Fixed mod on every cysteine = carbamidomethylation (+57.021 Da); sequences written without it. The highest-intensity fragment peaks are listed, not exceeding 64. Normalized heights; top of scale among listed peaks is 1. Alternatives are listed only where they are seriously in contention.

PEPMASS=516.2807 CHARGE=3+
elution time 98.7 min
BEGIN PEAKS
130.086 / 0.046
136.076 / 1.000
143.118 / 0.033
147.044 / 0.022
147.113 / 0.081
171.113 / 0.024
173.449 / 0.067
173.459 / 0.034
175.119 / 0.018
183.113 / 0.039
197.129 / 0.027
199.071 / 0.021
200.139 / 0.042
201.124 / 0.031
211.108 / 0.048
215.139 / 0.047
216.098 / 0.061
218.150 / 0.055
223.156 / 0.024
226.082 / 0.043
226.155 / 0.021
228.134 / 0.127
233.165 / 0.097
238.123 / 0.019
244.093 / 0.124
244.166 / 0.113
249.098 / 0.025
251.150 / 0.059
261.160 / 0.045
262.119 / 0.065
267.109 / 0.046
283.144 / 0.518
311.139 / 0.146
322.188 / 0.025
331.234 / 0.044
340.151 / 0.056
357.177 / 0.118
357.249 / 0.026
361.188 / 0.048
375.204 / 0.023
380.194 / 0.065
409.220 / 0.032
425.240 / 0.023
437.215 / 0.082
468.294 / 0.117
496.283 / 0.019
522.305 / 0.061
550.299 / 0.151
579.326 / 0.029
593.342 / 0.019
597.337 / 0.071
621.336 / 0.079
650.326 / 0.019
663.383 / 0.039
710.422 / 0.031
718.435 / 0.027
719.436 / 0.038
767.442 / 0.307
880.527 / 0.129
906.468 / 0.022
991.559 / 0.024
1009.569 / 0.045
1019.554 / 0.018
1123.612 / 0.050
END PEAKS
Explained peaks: 136.076 (imm. Y), 283.144 (a2), 767.442 (y7), 311.139 (b2), 880.527 (y8), 228.134 (int LN), 244.093 (int NE), 357.177 (int LNE), 468.294 (y4), 233.165 (int FL-CO), 437.215 (int GLEH), 147.113 (y1), 597.337 (y5), 380.194 (int LEH), 216.098 (int NE-CO), 251.150 (int HL), 218.150 (y2), 1123.612 (y10), 267.109 (int EH), 130.086 (y1-NH3), 261.160 (int FL), 1009.569 (y9), 331.234 (y3), 226.082 (int NE-H2O), 200.139 (y2-H2O), 143.118 (int LG-CO), 710.422 (y6), 201.124 (y2-NH3), 579.326 (y5-H2O), 322.188 (int HLA), 249.098 (int EH-H2O), 171.113 (int LG), 991.559 (y9-H2O), 223.156 (int HL-CO), 375.204 (int FLN), 496.283 (y9-H2O^2)
First choice: YFLNELGLEHLAK
Chance of being right: 99%
Molecular formula: C73H111N17O20; Species: Fusobacterium nucleatum; Precursor neutral mass: 1545.820 Da; Stretches of unproven order: Y1-F2

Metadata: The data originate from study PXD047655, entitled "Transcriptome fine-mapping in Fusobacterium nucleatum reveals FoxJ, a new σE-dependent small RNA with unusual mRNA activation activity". Sample source (organism): Fusobacterium nucleatum subsp. nucleatum ATCC 23726. Sample details: strain: ATCC 23726; material: cells; genome: NZ_CP028109.1. The peptides come from proteins digested with trypsin. Setup: Orbitrap Fusion, HCD.